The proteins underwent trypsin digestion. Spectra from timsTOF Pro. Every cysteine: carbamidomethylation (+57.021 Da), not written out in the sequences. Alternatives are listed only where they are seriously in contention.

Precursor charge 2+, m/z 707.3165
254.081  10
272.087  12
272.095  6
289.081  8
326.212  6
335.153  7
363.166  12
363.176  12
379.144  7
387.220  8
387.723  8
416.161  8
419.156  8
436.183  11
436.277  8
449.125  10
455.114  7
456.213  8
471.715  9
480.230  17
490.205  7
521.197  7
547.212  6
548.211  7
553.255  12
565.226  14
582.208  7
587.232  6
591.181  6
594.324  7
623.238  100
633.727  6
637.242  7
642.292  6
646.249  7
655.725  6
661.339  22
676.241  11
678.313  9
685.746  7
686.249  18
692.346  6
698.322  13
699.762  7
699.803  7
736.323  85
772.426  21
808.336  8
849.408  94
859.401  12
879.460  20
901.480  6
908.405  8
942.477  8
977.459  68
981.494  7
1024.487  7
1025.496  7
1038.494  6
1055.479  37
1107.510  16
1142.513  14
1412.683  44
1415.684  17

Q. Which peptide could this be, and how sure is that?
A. DSSFQLICQCR
P(correct): 0.99
Also possible: none in contention

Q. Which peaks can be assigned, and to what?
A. b_3-H2O (272.09) | y_2 (335.15) | int. SFQ (363.17) | b_4-H2O (419.16) | int. CQC (449.13) | b_5-H2O (547.21) | b_5 (565.23) | y_4 (623.24) | b_6 (678.31) | parent-H2O^2+ (698.32) | y_5 (736.32) | y_6 (849.41) | y_7 (977.46) | y_8-NH3 (1107.51)
Probable co-eluting peptide: CLSFSCPQNFR [z=2] - y_5 (661.34) | y_7 (908.41) | y_8 (1055.48) | y_9 (1142.51)